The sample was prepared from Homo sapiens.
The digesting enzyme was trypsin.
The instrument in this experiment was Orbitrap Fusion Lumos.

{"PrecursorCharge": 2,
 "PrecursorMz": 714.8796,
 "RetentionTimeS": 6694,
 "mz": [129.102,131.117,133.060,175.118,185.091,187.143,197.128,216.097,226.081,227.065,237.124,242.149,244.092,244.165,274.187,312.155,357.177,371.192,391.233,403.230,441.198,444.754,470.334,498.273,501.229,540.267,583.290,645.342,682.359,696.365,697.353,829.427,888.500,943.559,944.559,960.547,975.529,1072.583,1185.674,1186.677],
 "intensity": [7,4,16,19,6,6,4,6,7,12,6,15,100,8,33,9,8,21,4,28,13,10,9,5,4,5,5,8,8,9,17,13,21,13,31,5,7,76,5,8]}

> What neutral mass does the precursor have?
1427.745 Da, which is the difference m/z − 1.00728 multiplied by 2.

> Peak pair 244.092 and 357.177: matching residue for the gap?
The interval measures 113.085 and matches leucine or isoleucine (L/I), residue mass 113.084.

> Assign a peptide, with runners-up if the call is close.
DQIPSPGLMVFPK (confidence 99%)

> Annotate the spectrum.
129.102  y1-H2O
185.091  internal PS
216.097  a2
226.081  b2-H2O
227.065  b2-NH3
242.149  internal QI
244.092  b2
244.165  y2
357.177  b3
391.233  y3
444.754  y8²⁺
498.273  internal PGLMV
583.290  internal PSPGLM
645.342  internal PGLMVF
888.500  y8
975.529  y9
1072.583  y10
1185.674  y11

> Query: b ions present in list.
b2 and b3.